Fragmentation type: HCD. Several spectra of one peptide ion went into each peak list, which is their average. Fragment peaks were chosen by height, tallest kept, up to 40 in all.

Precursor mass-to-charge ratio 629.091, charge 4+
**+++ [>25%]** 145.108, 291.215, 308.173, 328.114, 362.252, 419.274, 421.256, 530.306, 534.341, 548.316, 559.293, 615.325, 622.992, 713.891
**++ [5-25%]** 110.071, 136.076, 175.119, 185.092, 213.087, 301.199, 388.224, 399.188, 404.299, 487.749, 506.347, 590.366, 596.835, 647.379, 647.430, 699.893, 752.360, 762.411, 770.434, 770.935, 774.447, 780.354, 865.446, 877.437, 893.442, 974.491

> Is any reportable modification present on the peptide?
Yes. Reportable: an iTRAQ 4-plex tag on the N-terminus, carbamidomethylation on C8 and an iTRAQ 4-plex tag on K20.

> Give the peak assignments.
y1 +K(itraq4) (291.215) | y2 +A (362.252) | y3 +G (419.274) | y4 +E (548.316) | y5 +V (647.379) | y6 +D (762.411) | y7 +D (877.437) | y8 +P (974.491) | y8++ (487.749) | b1 +(itraq4)-Y (308.173) | b2 +I (421.256) | b3 +L (534.341) | b4 +I (647.430) | b9++ (596.835) | b11++ +PH (713.891) | b12++ +I (770.434) | b15+++ +PDD (622.992) | y4-H2O (530.306) | a3 (506.347) | int(PD-CO) (185.092) | int(PD) (213.087) | int(PDD) (328.114) | immonium H (110.071) | immonium Y (136.076) | intact tag (145.108) | b12++ 13C (770.935)

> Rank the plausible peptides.
(itraq4)-YILIATGC(cam)RPHIPDDVEGAK(itraq4) [0.99]

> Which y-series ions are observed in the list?
y1, y2, y3, y4, y5, y6, y7 and y8.